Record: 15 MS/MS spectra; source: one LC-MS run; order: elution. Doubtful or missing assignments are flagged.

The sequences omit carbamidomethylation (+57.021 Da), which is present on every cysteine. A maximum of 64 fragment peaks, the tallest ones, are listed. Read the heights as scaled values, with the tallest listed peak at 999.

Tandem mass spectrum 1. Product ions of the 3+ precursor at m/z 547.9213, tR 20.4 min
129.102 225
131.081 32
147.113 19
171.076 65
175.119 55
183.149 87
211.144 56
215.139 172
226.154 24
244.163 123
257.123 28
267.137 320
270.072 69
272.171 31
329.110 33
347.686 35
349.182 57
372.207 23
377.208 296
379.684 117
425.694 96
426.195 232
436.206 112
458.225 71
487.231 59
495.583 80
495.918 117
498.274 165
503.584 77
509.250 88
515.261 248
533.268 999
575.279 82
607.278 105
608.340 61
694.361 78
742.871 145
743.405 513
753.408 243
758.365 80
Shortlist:
1) S[Phospho]SGDESKKPLPSSSR, probability 45%
2) SS[Phospho]GDESKKPLPSSSR, probability 45%
The doubt is over which residue is modified.
Labelled peaks under the best match: 175.12 [y1], 349.18 [y3], 533.27 [y5], 267.14 [y5²⁺], 743.41 [y7], 372.21 [y7²⁺], 608.34 [y11²⁺], 694.36 [y13²⁺], 329.11 [b4-H3PO4], 515.26 [precursor-H3PO4³⁺], 183.15 [internal-PL-CO], 211.14 [internal-PL], 226.15 [internal-KP]

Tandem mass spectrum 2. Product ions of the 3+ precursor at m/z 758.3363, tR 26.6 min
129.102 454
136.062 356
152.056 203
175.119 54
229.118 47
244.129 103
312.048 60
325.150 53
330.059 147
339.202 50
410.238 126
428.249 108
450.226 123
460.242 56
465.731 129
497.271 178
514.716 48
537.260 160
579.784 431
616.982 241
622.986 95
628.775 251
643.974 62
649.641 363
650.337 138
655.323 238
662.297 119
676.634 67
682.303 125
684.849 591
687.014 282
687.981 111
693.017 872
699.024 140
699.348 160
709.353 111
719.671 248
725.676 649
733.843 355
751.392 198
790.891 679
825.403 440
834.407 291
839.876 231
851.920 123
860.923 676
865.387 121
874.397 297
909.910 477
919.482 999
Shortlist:
1) LDKAS[Phospho]PDSRHS[Phospho]PATISSSTR, probability 90%
2) LDKAS[Phospho]PDS[Phospho]RHSPATISSSTR, probability 10%
The doubt is over which residue is modified.
Labelled peaks under the best match: 175.12 [y1], 450.23 [y4], 537.26 [y5], 650.34 [y6], 751.39 [y7], 919.48 [y9], 460.24 [y9²⁺], 733.84 [y13²⁺], 839.88 [y15²⁺], 229.12 [b2], 428.25 [b4], 684.85 [y13-H3PO4²⁺], 790.89 [y15-H3PO4²⁺], 874.40 [y16-H3PO4²⁺], 909.91 [y17-H3PO4²⁺], 339.20 [b3-H2O], 410.24 [b4-H2O], 497.27 [b5-H3PO4], 709.35 [b7-H3PO4], 628.78 [b11-H3PO4²⁺], 725.68 [precursor-H3PO4³⁺], 244.13 [internal-DK]

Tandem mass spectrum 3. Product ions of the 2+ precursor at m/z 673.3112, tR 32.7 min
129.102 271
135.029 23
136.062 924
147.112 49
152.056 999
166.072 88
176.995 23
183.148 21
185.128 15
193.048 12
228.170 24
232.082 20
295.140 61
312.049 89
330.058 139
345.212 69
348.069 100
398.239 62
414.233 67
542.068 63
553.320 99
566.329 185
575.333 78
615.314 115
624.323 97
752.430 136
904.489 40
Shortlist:
1) KVTS[Phospho]PLQS[Phospho]PTK, probability 80%
2) KVT[Phospho]SPLQS[Phospho]PTK, probability 10%
The doubt is over which residue is modified.
Labelled peaks under the best match: 147.11 [y1], 345.21 [y3], 228.17 [b2], 129.10 [y1-H2O], 414.23 [y4-H3PO4], 752.43 [y7-H3PO4], 398.24 [b4-H3PO4], 624.32 [precursor-H3PO4²⁺]

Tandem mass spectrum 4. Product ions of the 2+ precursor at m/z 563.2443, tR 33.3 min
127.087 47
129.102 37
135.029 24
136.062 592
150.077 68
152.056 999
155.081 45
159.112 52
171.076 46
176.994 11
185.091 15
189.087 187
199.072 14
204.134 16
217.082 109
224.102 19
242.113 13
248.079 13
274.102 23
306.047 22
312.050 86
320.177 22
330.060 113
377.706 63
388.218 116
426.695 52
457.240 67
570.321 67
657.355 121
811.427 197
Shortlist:
1) SEGPSLS[Phospho]PSGK, probability 98%
Labelled peaks: 204.13 [y2], 388.22 [y4], 426.70 [y8²⁺], 217.08 [b2], 274.10 [b3], 129.10 [y1-H2O], 457.24 [y5-H3PO4], 570.32 [y6-H3PO4], 657.36 [y7-H3PO4], 377.71 [y8-H3PO4²⁺], 811.43 [y9-H3PO4], 199.07 [b2-H2O], 189.09 [a2], 224.10 [internal-GPS-H2O], 242.11 [internal-GPS]

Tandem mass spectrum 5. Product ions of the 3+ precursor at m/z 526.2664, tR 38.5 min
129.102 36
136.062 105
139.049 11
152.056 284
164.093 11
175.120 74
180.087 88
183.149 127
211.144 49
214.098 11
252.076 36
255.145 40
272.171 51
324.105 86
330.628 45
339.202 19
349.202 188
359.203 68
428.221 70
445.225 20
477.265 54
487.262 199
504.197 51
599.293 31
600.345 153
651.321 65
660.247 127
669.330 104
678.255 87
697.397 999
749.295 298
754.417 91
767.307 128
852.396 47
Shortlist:
1) RS[Phospho]PTSSAIPLQSPR, probability 95%
Labelled peaks: 175.12 [y1], 272.17 [y2], 359.20 [y3], 487.26 [y4], 600.35 [y5], 697.40 [y6], 349.20 [y6²⁺], 324.11 [b2], 767.31 [b7], 255.15 [y2-NH3], 504.20 [b4-H2O], 678.26 [b6-H2O], 669.33 [b7-H3PO4], 749.30 [b7-H2O], 183.15 [internal-IP-CO], 211.14 [internal-IP], 339.20 [internal-PLQ]

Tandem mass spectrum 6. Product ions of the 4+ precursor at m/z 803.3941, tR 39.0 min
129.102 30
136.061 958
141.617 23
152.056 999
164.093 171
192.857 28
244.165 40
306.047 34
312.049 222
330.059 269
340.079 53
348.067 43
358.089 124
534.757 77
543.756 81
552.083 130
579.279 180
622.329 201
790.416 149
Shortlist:
1) RKVDEGAGDSAAVASGGAQTLALAGS[Phospho]PAPSGHPK, probability 50%
2) RKVDEGAGDSAAVAS[Phospho]GGAQTLALAGSPAPSGHPK, probability 5%
The doubt is over which residue is modified.
Labelled peaks under the best match: 244.17 [y2], 622.33 [y6], 790.42 [y8], 543.76 [b11²⁺], 579.28 [b12²⁺], 129.10 [y1-H2O], 534.76 [b11-H2O²⁺]

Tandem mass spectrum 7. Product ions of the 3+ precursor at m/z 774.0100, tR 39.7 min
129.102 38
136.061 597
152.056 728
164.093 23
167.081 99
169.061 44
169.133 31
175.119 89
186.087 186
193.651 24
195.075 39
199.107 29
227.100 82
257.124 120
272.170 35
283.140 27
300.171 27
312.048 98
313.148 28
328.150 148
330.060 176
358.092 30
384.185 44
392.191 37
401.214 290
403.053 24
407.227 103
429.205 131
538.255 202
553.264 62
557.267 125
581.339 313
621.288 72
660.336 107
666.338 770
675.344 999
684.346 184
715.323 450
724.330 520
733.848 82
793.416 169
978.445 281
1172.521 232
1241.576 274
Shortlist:
1) GQAATPETPQPS[Phospho]PPGGSGSEPYK, probability 90%
Labelled peaks: 407.23 [y3], 384.19 [y7²⁺], 978.45 [y10], 538.26 [y11²⁺], 186.09 [b2], 257.12 [b3], 429.21 [b5], 129.10 [y1-H2O], 1241.58 [y13-H3PO4], 621.29 [y13-H3PO4²⁺], 733.85 [y15-H3PO4²⁺], 169.06 [b2-NH3], 401.21 [a5]

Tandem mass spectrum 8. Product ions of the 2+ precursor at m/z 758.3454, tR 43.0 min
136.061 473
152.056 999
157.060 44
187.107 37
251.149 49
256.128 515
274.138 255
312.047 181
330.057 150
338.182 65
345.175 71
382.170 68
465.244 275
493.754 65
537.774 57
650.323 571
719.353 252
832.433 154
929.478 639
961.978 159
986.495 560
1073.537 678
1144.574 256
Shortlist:
1) SSVASGPIS[Phospho]PTNYR, probability 99%
Labelled peaks: 338.18 [y2], 650.32 [y5], 274.14 [b3], 345.18 [b4], 719.35 [y6-H3PO4], 832.43 [y7-H3PO4], 929.48 [y8-H3PO4], 465.24 [y8-H3PO4²⁺], 986.50 [y9-H3PO4], 493.75 [y9-H3PO4²⁺], 1073.54 [y10-H3PO4], 1144.57 [y11-H3PO4], 157.06 [b2-H2O], 256.13 [b3-H2O], 187.11 [internal-SV]

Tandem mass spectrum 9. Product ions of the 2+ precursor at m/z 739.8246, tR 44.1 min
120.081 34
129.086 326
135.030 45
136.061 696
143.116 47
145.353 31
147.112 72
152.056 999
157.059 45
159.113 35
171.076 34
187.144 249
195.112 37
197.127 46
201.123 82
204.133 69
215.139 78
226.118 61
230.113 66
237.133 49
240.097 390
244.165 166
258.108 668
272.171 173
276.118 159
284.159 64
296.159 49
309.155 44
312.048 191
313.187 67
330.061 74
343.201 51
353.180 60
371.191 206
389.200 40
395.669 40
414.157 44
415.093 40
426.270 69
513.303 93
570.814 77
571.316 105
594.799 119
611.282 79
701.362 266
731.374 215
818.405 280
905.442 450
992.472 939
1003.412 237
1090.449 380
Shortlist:
1) SSTLSSSSMSLS[Phospho]PK, probability 98%
Labelled peaks: 147.11 [y1], 244.17 [y2], 611.28 [y5], 1003.41 [y9], 1090.45 [y10], 276.12 [b3], 389.20 [b4], 313.19 [y3-H3PO4], 426.27 [y4-H3PO4], 513.30 [y5-H3PO4], 731.37 [y7-H3PO4], 818.41 [y8-H3PO4], 905.44 [y9-H3PO4], 992.47 [y10-H3PO4], 157.06 [b2-H2O], 258.11 [b3-H2O], 371.19 [b4-H2O], 187.14 [internal-TL-CO], 197.13 [internal-TL-H2O], 201.12 [internal-LS], 215.14 [internal-TL]

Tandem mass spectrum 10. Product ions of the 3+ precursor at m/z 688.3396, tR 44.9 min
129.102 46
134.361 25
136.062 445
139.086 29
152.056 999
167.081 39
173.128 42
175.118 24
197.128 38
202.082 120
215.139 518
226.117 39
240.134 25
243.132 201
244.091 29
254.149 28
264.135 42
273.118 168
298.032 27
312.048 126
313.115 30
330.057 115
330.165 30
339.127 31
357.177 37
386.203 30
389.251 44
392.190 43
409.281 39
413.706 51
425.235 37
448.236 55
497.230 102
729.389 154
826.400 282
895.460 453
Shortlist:
1) LENSALLTVEPS[Phospho]PQDKNK, probability 90%
Labelled peaks: 389.25 [y3], 729.39 [y6], 243.13 [b2], 357.18 [b3], 129.10 [y1-H2O], 895.46 [y8-H3PO4], 448.24 [y8-H3PO4²⁺], 215.14 [a2], 273.12 [internal-NSA], 330.17 [internal-TVE], 386.20 [internal-NSAL]

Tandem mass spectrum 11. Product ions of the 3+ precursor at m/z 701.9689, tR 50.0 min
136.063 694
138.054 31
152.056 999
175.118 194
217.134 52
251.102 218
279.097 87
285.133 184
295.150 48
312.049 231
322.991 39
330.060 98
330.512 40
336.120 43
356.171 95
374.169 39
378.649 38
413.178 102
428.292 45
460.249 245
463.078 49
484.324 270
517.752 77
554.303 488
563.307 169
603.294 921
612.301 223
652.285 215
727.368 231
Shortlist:
1) FHALSSPQS[Phospho]PFPST[Phospho]PTSR, probability 30%
2) FHALSSPQS[Phospho]PFPS[Phospho]TPTSR, probability 20%
3) FHALSS[Phospho]PQSPFPST[Phospho]PTSR, probability 20%
4) FHALSS[Phospho]PQSPFPS[Phospho]TPTSR, probability 10%
The doubt is over which residue is modified.
Labelled peaks under the best match: 175.12 [y1], 460.25 [y4], 413.18 [y7²⁺], 285.13 [b2], 356.17 [b3], 727.37 [y7-H3PO4], 517.75 [b10-H3PO4²⁺]

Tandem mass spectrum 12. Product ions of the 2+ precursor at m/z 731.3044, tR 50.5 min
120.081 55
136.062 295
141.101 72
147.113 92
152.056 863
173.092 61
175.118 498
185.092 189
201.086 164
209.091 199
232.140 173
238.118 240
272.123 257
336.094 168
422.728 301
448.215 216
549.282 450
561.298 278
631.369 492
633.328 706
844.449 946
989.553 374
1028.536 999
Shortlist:
1) S[Phospho]VS[Phospho]PSPSVLSEGR, probability 99%
Labelled peaks: 175.12 [y1], 232.14 [y2], 448.22 [y4], 561.30 [y5], 844.45 [y8], 422.73 [y8²⁺], 1028.54 [y10], 549.28 [y11-H3PO4²⁺], 336.09 [b3-H3PO4], 185.09 [internal-PS], 272.12 [internal-SPS]

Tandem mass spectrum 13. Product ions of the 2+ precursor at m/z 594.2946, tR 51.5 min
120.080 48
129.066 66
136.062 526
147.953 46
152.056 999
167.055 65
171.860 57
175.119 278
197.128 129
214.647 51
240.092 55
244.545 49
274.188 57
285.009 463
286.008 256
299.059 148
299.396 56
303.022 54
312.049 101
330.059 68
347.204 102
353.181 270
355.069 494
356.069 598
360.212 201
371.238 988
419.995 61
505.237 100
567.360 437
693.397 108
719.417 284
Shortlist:
1) [Gln->pyro-Glu]-QIQTS[Phospho]PVPVR, probability 80%
2) [Gln->pyro-Glu]-QIQT[Phospho]SPVPVR, probability 15%
The doubt is over which residue is modified.
Labelled peaks under the best match: 175.12 [y1], 274.19 [y2], 371.24 [y3], 567.36 [y5], 353.18 [b3], 197.13 [a2]

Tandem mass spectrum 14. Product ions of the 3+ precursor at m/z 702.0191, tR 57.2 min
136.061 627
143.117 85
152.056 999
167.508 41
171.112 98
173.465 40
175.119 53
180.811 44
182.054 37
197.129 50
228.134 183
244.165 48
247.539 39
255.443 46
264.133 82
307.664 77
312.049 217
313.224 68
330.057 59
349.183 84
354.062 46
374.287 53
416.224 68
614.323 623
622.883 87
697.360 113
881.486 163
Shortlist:
1) GLGLGANLTEAQALT[Phospho]PTGPSR, probability 90%
Labelled peaks: 175.12 [y1], 416.22 [y4], 614.32 [y6], 307.66 [y6²⁺], 171.11 [b2], 228.13 [b3], 697.36 [y7-H3PO4], 349.18 [y7-H3PO4²⁺], 881.49 [y9-H3PO4], 143.12 [a2]

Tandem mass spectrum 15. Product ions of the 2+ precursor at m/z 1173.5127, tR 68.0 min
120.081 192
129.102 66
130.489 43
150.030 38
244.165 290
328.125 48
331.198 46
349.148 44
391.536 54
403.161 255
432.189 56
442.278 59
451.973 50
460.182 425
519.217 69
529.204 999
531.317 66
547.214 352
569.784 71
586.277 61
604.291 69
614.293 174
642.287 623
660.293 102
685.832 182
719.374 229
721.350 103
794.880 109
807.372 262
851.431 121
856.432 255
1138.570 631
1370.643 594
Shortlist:
1) [Gln->pyro-Glu]-QSFGGSLFAYS[Phospho]PGGAHGMLSSPK, probability 99%
Labelled peaks: 244.17 [y2], 331.20 [y3], 531.32 [y5], 719.37 [y7], 856.43 [y8], 1138.57 [y12], 569.78 [y12²⁺], 403.16 [b4], 460.18 [b5], 547.21 [b6], 660.29 [b7], 807.37 [b8], 129.10 [y1-H2O], 604.29 [y13-H3PO4²⁺], 1370.64 [y14-H3PO4], 685.83 [y14-H3PO4²⁺], 721.35 [y15-H3PO4²⁺], 794.88 [y16-H3PO4²⁺], 851.43 [y17-H3PO4²⁺], 328.13 [b3-H2O], 529.20 [b6-H2O], 642.29 [b7-H2O], 432.19 [a5], 519.22 [a6], 349.15 [internal-SFGG], 120.08 [Imm-F]

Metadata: The sample under study is from Homo sapiens. Experimental condition: material: cancer cell line. Proteins were proteolysed with trypsin. Spectrometer: Q Exactive Plus.